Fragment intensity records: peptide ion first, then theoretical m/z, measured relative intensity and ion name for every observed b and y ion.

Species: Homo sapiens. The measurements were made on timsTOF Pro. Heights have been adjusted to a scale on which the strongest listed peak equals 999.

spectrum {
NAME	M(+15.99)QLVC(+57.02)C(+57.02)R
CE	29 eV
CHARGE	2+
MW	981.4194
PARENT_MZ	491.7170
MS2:
276.101 326 <b2>; 335.150 196 <y2>; 389.185 149 <b3>; 495.180 550 <y3>; 594.249 841 <y4>; 707.333 999 <y5>; 835.391 288 <y6>
}

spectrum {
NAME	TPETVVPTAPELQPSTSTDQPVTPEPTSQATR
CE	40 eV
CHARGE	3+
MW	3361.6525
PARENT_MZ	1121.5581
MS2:
276.167 989 <y2>; 347.204 659 <y3>; 528.266 546 <b5>; 544.273 999 <y10++>; 627.335 958 <b6>; 642.333 649 <y12++>; 706.362 608 <y13++>; 724.388 134 <b7>;
760.395 494 <y7>; 896.472 515 <b9>; 986.490 360 <y9>; 1000.482 515 <y19++>; 1087.538 103 <y10>; 1122.568 608 <b11>; 1234.101 474 <y23++>; 1283.659 546 <y12>;
1363.710 422 <b13>; 1547.795 103 <b15>
}

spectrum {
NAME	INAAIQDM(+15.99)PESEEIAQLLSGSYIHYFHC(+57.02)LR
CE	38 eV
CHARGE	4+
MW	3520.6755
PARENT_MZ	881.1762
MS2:
228.134 526 <b2>; 299.171 371 <b3>; 370.208 586 <b4>; 448.234 485 <y3>; 483.293 694 <b5>; 516.745 467 <y7++>; 573.287 437 <y8++>; 585.293 730 <y4>;
611.351 144 <b6>; 654.819 413 <y9++>; 698.335 604 <y10++>; 726.378 329 <b7>; 726.846 640 <y11++>; 732.361 455 <y5>; 770.362 682 <y12++>; 826.904 898 <y13++>;
873.413 389 <b8>; 883.446 999 <y14++>; 895.424 377 <y6>; 947.475 700 <y15++>; 982.994 784 <y16++>; 1032.483 329 <y7>; 1039.536 215 <y17++>; 1099.509 155 <b10>;
1104.057 215 <y18++>; 1145.567 144 <y8>; 1186.541 78 <b11>; 1212.094 335 <y20++>; 1276.616 251 <y21++>; 1315.583 155 <b12>; 1325.142 126 <y22++>; 1444.626 60 <b13>;
1452.684 251 <y11>
}

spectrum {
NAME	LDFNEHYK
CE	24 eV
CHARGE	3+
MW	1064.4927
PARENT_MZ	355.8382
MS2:
310.176 548 <y2>; 419.198 926 <y6++>; 447.235 999 <y3>; 576.278 560 <y4>; 690.321 256 <y5>; 837.389 134 <y6>
}

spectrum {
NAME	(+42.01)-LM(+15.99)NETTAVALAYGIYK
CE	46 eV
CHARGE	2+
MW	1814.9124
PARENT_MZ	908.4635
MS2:
303.137 633 <b2>; 310.176 415 <y2>; 417.180 328 <b3>; 423.260 213 <y3>; 480.282 459 <y4>; 546.223 688 <b4>; 643.345 999 <y5>; 647.271 513 <b5>;
714.382 415 <y6>; 748.318 213 <b6>; 819.355 415 <b7>; 827.466 366 <y7>; 898.503 382 <y8>; 918.424 251 <b8>; 989.461 218 <b9>; 997.572 382 <y9>;
1068.609 333 <y10>; 1169.656 120 <y11>; 1270.704 115 <y12>; 1513.790 186 <y14>
}

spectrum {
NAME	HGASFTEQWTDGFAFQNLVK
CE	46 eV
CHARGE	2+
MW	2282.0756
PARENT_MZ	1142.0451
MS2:
500.225 745 <b5>; 601.273 406 <b6>; 730.315 796 <b7>; 858.374 254 <b8>; 1023.562 999 <y9>
}

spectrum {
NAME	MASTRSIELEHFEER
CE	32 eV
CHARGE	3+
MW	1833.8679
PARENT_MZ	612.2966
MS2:
423.691 271 <y6++>; 433.204 30 <y3>; 438.716 153 <b8++>; 480.233 229 <y7++>; 495.258 208 <b9++>; 544.754 147 <y8++>; 580.273 999 <y4>; 601.296 36 <y9++>;
717.331 141 <y5>; 747.382 575 <b7>; 846.374 232 <y6>; 852.421 160 <y14++>; 876.424 262 <b8>; 959.458 180 <y7>; 989.508 150 <b9>; 1088.501 84 <y8>
}

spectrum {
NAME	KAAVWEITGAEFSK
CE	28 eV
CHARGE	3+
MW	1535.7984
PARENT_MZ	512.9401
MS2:
234.145 502 <y2>; 271.176 451 <b3>; 278.666 487 <b5++>; 370.245 318 <b4>; 381.213 271 <y3>; 426.727 379 <y8++>; 510.256 400 <y4>; 514.282 292 <b10++>;
556.324 51 <b5>; 581.293 307 <y5>; 584.288 338 <y10++>; 638.314 999 <y6>; 685.367 656 <b6>; 739.362 994 <y7>; 798.451 251 <b7>; 852.446 692 <y8>;
899.499 338 <b8>; 981.489 138 <y9>; 1156.600 118 <b11>; 1167.568 113 <y10>
}